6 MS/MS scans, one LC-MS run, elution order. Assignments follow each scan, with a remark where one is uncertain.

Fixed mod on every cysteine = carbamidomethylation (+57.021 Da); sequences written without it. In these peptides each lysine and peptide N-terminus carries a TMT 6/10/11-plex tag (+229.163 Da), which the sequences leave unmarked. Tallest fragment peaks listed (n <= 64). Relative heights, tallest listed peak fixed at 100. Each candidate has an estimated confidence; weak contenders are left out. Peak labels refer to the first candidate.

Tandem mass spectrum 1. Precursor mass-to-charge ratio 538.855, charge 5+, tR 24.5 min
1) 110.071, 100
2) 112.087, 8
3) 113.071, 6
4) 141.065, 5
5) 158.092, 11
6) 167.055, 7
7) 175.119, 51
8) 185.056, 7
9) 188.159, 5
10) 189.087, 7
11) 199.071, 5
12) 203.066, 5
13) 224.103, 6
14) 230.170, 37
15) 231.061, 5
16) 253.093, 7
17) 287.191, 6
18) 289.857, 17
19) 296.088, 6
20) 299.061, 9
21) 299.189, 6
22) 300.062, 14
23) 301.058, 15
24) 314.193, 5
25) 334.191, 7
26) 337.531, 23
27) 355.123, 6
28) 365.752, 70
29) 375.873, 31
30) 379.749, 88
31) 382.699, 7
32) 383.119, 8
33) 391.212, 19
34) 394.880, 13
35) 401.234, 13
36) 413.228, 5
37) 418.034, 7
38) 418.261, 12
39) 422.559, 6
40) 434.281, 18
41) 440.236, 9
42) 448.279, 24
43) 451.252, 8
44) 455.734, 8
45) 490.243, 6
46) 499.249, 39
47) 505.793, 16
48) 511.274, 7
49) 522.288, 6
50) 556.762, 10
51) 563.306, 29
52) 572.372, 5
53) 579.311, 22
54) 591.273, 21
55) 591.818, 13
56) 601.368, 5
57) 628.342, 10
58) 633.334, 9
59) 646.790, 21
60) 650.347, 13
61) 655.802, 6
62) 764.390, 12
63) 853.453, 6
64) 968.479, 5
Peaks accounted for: 175.119 -> y1, 334.191 -> y6++, 391.212 -> y7++, 455.734 -> y8++, 499.249 -> y9++, 556.762 -> y10++, 287.191 -> b1, 401.234 -> b2, 379.749 -> b3++, 448.279 -> b4++, 299.189 -> b4+++, 505.793 -> b5++, 337.531 -> b5+++, 563.306 -> b6++, 375.873 -> b6+++, 591.818 -> b7++, 394.880 -> b7+++, 158.092 -> y1-NH3, 314.193 -> y2-NH3, 451.252 -> y3-NH3, 522.288 -> y4-NH3, 579.311 -> y5-NH3, 650.347 -> y6-NH3, 764.390 -> y7-NH3, 382.699 -> y7-NH3++, 490.243 -> y9-H2O++, 591.273 -> y11-H3PO4++, 633.334 -> b8-H2O++, 185.056 -> int(DS-H2O), 203.066 -> int(DS), 231.061 -> int(DD), 253.093 -> int(HD), 110.071 -> imm. H, 112.087 -> imm. R-NH3, 230.170 -> intact tag
Proposed peptide: GNKHDDGTQS[Phospho]DSENAGAHRR [0.65]; else GNKHDDGT[Phospho]QSDSENAGAHRR [0.20]; else GNKHDDGTQSDS[Phospho]ENAGAHRR [0.10]
From protein: Centrosomal protein of 170 kDa (CEP170, Q5SW79)

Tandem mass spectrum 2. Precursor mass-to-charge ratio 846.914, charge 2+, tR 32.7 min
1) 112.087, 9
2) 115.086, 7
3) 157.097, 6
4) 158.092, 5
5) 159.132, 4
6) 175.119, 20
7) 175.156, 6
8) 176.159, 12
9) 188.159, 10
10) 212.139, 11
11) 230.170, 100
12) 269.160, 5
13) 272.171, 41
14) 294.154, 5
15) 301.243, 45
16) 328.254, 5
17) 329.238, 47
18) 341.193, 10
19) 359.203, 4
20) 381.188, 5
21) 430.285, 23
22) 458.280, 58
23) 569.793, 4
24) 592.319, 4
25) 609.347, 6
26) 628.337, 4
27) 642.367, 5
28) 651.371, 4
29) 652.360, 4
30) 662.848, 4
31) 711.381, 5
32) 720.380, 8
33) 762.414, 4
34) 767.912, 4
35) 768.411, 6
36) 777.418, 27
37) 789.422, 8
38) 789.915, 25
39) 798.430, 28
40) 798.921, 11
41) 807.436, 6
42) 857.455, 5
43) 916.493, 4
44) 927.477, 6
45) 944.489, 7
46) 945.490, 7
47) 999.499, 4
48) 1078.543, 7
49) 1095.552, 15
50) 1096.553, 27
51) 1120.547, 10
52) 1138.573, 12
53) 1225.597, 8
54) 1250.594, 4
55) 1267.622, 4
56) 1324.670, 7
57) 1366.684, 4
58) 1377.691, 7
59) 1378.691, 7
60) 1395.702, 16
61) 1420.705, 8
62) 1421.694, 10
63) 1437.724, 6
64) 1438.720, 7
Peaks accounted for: 175.119 -> y1, 272.171 -> y2, 329.238 -> b1, 458.280 -> b2, 642.367 -> b4, 857.455 -> b6, 944.489 -> b7, 158.092 -> y1-NH3, 341.193 -> y3-H3PO4, 651.371 -> y6-H3PO4, 711.381 -> b5-H2O, 301.243 -> a1, 430.285 -> a2, 916.493 -> a7, 112.087 -> imm. R-NH3, 230.170 -> intact tag, 945.490 -> b7 M+1
Proposed peptide: VEPSSQSPGRS[Phospho]PR [0.95]
Modified residues: phosphorylation on S11
From protein: ELKS/Rab6-interacting/CAST family member 1 (ERC1, Q8IUD2)
Residues whose order the peaks leave open: P3-S4, S5-Q6, P8-S11

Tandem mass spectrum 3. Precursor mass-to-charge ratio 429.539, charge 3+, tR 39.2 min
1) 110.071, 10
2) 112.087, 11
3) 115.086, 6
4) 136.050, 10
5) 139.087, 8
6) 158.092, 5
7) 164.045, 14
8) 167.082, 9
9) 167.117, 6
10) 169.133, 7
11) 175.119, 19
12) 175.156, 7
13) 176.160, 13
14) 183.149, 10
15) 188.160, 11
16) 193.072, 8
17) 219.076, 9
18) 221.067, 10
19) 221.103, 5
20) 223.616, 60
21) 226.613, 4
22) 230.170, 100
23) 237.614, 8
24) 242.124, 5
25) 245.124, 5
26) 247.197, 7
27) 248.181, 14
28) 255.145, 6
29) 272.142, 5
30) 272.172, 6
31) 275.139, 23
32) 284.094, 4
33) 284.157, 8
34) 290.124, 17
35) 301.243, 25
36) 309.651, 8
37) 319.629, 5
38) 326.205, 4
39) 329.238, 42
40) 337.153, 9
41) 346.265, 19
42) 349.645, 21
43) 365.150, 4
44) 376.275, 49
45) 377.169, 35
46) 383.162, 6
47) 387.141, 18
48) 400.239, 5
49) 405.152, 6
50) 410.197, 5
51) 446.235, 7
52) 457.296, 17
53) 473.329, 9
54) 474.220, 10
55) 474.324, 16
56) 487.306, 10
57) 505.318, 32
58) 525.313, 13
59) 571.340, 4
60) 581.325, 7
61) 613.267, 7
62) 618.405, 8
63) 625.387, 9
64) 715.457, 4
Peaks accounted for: 175.119 -> y1, 272.172 -> y2, 446.235 -> y4, 158.092 -> y1-NH3, 255.145 -> y2-NH3, 400.239 -> b2-CH4SO, 112.087 -> imm. R-NH3, 230.170 -> intact tag
Proposed peptide: M[Oxidation]SLS[Phospho]PSSPR [0.75]; else M[Oxidation]S[Phospho]LSPSSPR [0.10]; else other [0.15]
From protein: Ankyrin repeat and LEM domain-containing protein 2 (ANKLE2, Q86XL3)

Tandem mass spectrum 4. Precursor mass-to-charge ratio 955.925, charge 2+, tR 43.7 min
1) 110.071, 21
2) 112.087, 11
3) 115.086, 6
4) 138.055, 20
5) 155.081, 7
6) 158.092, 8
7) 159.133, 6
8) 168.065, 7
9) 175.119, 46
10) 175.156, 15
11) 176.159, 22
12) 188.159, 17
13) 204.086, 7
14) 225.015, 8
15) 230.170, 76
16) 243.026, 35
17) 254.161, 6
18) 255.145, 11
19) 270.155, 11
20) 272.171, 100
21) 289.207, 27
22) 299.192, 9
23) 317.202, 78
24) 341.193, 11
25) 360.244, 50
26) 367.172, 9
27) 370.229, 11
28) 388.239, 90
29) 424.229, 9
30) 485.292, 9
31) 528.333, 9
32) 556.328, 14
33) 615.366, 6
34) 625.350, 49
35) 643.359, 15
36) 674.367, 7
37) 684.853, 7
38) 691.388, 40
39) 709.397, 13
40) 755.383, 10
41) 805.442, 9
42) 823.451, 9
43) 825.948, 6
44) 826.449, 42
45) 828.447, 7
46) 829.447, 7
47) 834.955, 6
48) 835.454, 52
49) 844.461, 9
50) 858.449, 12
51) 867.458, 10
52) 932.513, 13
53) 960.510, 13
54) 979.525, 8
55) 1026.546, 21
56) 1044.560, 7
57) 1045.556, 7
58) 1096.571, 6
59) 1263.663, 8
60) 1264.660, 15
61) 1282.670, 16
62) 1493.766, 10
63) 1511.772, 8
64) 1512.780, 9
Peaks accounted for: 175.119 -> y1, 272.171 -> y2, 317.202 -> b1, 388.239 -> b2, 485.292 -> b3, 556.328 -> b4, 643.359 -> b5, 158.092 -> y1-NH3, 254.161 -> y2-H2O, 255.145 -> y2-NH3, 341.193 -> y3-H3PO4, 755.383 -> y7-H3PO4, 370.229 -> b2-H2O, 625.350 -> b5-H2O, 823.451 -> b7-H3PO4, 960.510 -> b8-H3PO4, 289.207 -> a1, 360.244 -> a2, 528.333 -> a4, 615.366 -> a5, 155.081 -> int(PG), 110.071 -> imm. H, 112.087 -> imm. R-NH3, 230.170 -> intact tag
Proposed peptide: SAPASPT[Phospho]HPGLM[Oxidation]S[Phospho]PR [0.95]
Modified residues: phosphorylation on T7, oxidation on M12 and phosphorylation on S13
From protein: Forkhead box protein K1 (FOXK1, P85037)
Residues whose order the peaks leave open: P6-S13

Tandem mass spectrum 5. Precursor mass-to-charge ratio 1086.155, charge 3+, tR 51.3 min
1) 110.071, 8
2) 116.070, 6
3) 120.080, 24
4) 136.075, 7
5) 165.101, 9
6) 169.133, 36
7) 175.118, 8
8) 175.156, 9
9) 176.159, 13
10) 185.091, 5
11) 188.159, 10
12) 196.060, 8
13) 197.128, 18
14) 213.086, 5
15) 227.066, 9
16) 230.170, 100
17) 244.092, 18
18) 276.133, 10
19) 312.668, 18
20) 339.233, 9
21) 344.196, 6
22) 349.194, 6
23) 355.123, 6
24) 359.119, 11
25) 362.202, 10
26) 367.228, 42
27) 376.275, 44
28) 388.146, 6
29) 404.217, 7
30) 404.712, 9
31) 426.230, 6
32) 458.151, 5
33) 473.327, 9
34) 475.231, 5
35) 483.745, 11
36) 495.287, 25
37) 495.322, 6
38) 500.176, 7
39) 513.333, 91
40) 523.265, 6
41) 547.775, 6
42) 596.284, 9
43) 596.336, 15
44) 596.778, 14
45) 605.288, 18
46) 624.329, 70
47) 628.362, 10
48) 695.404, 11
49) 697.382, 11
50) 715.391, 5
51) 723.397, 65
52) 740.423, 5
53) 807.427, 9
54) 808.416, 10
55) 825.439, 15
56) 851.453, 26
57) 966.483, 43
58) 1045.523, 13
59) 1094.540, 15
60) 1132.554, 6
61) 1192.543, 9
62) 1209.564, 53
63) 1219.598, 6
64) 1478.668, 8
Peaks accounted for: 376.275 -> y1, 513.333 -> y2, 628.362 -> y3, 367.228 -> b1, 495.287 -> b2, 624.329 -> b3, 312.668 -> b3++, 723.397 -> b4, 362.202 -> b4++, 851.453 -> b5, 426.230 -> b5++, 966.483 -> b6, 483.745 -> b6++, 1094.540 -> b7, 547.775 -> b7++, 1209.564 -> b8, 605.288 -> b8++, 495.322 -> y2-H2O, 697.382 -> y4-H3PO4, 349.194 -> y4-H3PO4++, 825.439 -> y5-H3PO4, 1045.523 -> y7-H3PO4, 523.265 -> y7-H3PO4++, 1132.554 -> y8-H3PO4, 1219.598 -> y9-H3PO4, 1478.668 -> y12-H3PO4, 475.231 -> b6-NH3++, 1192.543 -> b8-NH3, 596.284 -> b8-H2O++, 596.778 -> b8-NH3++, 339.233 -> a1, 596.336 -> a3, 695.404 -> a4, 169.133 -> int(PV-CO), 185.091 -> int(DP-CO), 197.128 -> int(PV), 213.086 -> int(DP), 244.092 -> int(QD), 276.133 -> int(FQ), 344.196 -> int(PVF), 359.119 -> int(DQD), 388.146 -> int(QGSD), 110.071 -> imm. H, 120.080 -> imm. F, 136.075 -> imm. Y, 230.170 -> intact tag
Proposed peptide: HQEVQDQDPVFQGSDSSGYQS[Phospho]DHK [0.99]
Modified residues: phosphorylation on S21
From protein: DNA-directed RNA polymerase I subunit RPA43 (POLR1F, Q3B726)
Residues whose order the peaks leave open: P9-S21

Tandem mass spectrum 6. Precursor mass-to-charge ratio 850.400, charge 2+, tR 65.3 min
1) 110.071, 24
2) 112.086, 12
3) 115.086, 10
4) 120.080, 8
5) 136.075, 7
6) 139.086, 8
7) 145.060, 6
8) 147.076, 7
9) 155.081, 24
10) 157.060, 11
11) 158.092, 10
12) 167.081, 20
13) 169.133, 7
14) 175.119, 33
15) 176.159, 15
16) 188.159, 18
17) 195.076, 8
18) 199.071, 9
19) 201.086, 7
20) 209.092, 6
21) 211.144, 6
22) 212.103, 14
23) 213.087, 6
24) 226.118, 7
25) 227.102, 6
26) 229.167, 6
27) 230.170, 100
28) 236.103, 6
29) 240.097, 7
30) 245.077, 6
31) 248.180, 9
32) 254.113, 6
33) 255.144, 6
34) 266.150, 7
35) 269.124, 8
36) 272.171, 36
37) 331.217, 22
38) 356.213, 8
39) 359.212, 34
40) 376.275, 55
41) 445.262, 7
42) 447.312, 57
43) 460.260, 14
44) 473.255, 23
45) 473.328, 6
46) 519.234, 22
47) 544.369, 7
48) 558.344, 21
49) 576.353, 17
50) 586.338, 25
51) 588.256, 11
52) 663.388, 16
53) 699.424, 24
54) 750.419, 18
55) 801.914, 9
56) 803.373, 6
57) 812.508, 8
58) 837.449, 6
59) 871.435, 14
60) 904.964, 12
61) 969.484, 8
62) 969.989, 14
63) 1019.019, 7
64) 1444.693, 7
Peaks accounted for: 175.119 -> y1, 519.234 -> y4, 359.212 -> b1, 473.255 -> b2, 586.338 -> b3, 699.424 -> b4, 812.508 -> b5, 158.092 -> y1-NH3, 588.256 -> y5-H3PO4, 331.217 -> a1, 445.262 -> a2, 558.344 -> a3, 112.086 -> imm. R-NH3, 230.170 -> intact tag
Proposed peptide: ENLLLSDS[Phospho]PSCR [0.95]
Modified residues: phosphorylation on S8
From protein: Rho-associated protein kinase 2 (ROCK2, O75116)
Residues whose order the peaks leave open: S6-S8, P9-C11

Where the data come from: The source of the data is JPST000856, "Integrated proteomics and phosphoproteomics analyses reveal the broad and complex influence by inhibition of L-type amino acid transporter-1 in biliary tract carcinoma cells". Organism of origin: Homo sapiens. The sample: strain: KKU-100; material: biliary tract cancer cells; extract: IMAC phosphopeptide enrichment. The sample was digested using trypsin. The instrument was Q Exactive.